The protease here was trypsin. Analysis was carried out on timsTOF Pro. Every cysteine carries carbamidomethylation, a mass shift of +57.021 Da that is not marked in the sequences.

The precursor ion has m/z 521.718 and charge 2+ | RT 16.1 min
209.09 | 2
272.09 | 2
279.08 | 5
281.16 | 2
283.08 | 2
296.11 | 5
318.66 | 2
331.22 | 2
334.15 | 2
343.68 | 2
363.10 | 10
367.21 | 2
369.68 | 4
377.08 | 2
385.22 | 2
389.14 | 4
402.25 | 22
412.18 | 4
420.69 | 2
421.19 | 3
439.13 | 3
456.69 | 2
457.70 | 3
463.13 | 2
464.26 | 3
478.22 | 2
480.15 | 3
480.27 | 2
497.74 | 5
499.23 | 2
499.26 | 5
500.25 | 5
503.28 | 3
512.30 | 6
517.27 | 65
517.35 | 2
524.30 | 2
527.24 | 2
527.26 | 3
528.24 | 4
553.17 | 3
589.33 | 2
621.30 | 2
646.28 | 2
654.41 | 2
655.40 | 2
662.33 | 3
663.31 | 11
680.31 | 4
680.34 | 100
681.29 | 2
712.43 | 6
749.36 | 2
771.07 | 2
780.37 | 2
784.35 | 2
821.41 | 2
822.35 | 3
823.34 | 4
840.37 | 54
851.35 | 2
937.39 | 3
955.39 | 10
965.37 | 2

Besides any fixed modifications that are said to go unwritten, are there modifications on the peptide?
No, there is none to report.

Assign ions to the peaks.
680.34 = y5, 517.27 = y4, 840.37 = y6, 402.25 = y3, 663.31 = y5-NH3, 955.39 = y7, 363.10 = b3, 499.26 = y4-H2O, 500.25 = y4-NH3, 823.34 = y6-NH3, 412.18 = y6-NH3 2+, 553.17 = CYDN internal, 822.35 = y6-H2O, 662.33 = y5-H2O, 439.13 = DCY internal, 937.39 = y7-H2O, 385.22 = y3-NH3, 420.69 = y6 2+

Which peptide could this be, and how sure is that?
SDCYDNIR (prob. 0.99)

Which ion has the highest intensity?
That's y5 at m/z 680.34, in other words the last 5 residues (YDNIR), charge 1+.